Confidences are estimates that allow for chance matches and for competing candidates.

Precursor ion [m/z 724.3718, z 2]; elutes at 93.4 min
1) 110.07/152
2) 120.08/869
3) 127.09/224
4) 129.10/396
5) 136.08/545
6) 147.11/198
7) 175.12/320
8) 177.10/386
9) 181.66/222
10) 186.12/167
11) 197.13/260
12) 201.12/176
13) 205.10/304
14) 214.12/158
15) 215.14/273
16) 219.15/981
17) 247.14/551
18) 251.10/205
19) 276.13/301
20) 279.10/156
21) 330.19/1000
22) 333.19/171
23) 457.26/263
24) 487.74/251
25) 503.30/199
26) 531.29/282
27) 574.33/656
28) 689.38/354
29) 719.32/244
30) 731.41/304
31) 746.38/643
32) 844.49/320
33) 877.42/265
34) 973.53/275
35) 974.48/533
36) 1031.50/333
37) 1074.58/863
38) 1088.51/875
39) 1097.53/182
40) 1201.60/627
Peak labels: 219.15 a2 | 1088.51 y12 | 120.08 imm(F) | 574.33 y6 | 746.38 y8 | 1201.60 y13 | 247.14 b2 | 974.48 y10 | 1031.50 y11 | 175.12 y1 | 215.14 LT internal | 877.42 y9 | 197.13 LT-H2O internal | 487.74 y10++ | 503.30 y5 | 333.19 y3
Top candidate: FVLGGPMGDAGLTGR
Conf.: 0.99
Mods: none
Elemental formula: C63H102N18O19S
Precursor error: +0.1 ppm
Share of listed intensity explained: 50%
Backbone bonds with an ion: 10 of 14
Protein match: S-adenosylmethionine synthase (metK, P9WGV1)
Organism: Mycobacterium tuberculosis
Measured neutral mass: 1446.729 Da
Probable second peptide in the scan: GFAVTELTVGEAVR (2+, m/z 724.89): 205.10 b2 | 276.13 b3 | 531.29 y5 | 731.41 y7 | 844.49 y8 | 973.53 y9 | 1074.58 y10

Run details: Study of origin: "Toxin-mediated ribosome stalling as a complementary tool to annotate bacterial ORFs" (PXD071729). Organism(s): Mycobacterium tuberculosis H37Rv. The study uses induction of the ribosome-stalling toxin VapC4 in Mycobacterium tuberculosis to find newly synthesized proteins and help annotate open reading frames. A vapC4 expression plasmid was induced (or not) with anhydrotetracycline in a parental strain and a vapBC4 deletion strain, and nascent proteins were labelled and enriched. Peptides were produced with trypsin as the protease. Note that the instrument was Orbitrap Eclipse.